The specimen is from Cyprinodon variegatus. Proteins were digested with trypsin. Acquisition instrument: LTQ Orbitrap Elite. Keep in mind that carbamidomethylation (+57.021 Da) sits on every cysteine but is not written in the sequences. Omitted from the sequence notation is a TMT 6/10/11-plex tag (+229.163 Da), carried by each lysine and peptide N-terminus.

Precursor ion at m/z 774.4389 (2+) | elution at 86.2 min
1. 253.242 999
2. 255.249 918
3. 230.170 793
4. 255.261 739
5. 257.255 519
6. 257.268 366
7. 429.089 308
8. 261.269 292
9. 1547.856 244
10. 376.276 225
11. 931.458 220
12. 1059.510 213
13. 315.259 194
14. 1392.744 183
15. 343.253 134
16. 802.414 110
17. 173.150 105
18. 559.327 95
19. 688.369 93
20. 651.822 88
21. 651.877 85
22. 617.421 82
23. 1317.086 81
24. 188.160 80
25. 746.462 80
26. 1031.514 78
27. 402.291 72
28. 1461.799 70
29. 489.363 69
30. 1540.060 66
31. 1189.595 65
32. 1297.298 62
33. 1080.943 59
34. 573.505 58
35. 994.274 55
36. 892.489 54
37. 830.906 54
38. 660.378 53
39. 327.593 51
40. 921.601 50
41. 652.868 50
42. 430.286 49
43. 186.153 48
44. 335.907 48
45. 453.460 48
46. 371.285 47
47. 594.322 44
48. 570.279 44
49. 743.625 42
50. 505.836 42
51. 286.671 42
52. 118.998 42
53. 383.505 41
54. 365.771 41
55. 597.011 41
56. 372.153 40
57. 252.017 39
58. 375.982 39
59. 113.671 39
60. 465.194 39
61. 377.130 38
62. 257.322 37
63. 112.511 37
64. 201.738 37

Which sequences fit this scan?
LSEENEQLK - 99%

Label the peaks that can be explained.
[(376.276, "y1"), (489.363, "y2"), (617.421, "y3"), (746.462, "y4"), (343.253, "b1"), (430.286, "b2"), (559.327, "b3"), (688.369, "b4"), (802.414, "b5"), (931.458, "b6"), (1059.510, "b7"), (315.259, "a1"), (402.291, "a2"), (660.378, "a4"), (1031.514, "a7"), (230.170, "whole tag")]